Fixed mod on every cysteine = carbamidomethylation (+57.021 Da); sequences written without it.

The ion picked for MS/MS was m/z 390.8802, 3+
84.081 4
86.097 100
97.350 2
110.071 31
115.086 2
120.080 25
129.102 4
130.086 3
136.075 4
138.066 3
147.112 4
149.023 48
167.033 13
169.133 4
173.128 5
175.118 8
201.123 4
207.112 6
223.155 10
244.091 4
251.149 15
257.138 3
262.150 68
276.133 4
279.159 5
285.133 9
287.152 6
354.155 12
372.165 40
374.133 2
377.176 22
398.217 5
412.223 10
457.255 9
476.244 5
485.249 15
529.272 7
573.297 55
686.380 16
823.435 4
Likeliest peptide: FSQLPLHSNK
Reliability: low, 40%
Observed mass: 1169.619 Da
Interpreted peaks:
84.081,Imm-K-NH3
86.097,Imm-L/I
110.071,Imm-H
120.080,Imm-F
129.102,y1-H2O
130.086,y1-NH3
147.112,y1
207.112,a2
223.155,int(LH-CO)
251.149,int(LH)
412.223,b7++
476.244,b4
485.249,y4
573.297,b5
686.380,b6
823.435,b7

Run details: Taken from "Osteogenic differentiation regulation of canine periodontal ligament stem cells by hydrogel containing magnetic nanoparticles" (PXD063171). This one is from Canis lupus lupus. Sample conditions: material: periodontal ligament stem cells. For digestion, trypsin was used. Analysis was carried out on Q Exactive.